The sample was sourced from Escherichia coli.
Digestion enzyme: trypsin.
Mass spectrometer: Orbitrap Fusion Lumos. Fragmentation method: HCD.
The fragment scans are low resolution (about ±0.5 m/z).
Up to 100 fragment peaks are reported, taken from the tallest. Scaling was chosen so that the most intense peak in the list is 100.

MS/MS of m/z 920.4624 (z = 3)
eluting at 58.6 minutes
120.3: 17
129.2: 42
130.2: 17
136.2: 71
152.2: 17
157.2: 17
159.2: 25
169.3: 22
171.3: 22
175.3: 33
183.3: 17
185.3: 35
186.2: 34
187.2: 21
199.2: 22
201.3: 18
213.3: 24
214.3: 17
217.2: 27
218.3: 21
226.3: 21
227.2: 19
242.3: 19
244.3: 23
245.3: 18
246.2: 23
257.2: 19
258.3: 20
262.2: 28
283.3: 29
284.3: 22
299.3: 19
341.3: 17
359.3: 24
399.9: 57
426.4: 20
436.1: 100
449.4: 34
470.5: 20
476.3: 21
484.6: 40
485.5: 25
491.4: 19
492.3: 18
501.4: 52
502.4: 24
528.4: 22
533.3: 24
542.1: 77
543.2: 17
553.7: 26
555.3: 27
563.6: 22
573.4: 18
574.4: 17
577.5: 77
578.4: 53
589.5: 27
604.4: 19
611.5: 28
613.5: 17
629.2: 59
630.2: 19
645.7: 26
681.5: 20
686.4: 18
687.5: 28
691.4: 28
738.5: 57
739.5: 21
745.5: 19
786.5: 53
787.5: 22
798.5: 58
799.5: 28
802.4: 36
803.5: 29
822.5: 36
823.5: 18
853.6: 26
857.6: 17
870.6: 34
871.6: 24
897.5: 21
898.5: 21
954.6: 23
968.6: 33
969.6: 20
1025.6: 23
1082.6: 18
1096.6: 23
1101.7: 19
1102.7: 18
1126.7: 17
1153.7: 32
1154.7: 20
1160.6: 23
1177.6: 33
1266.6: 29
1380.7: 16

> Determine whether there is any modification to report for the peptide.
No.

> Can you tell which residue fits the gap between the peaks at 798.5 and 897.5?
The step is 99.0; valine (V) has residue mass 99.1 and matches it.

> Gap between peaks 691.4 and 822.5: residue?
Between the peaks lies a gap of 131.1, matching methionine (M), for which the residue mass is 131.0.

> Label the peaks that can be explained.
{"y2 +AK": 218.3, "y5 +GES": 491.4, "y5++": 246.2, "y6 +S": 578.4, "y7 +L": 691.4, "y8 +M": 822.5, "y14": 1380.7, "b2 +PT": 199.2, "b4 +RA": 426.4, "b8": 798.5, "b8++": 399.9, "b9 +V": 897.5, "b9++": 449.4, "b10 +A": 968.6, "b11 +N": 1082.6, "b11++": 542.1, "b12 +A": 1153.7, "b12++": 577.5, "y1-H2O": 129.2, "a2": 171.3, "b8 isotope": 799.5, "y8 isotope": 823.5, "b12 isotope": 1154.7}

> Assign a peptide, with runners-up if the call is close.
PTRAEAGDVANAILDGTDAVMLSGESAK
Chance of being right: 90%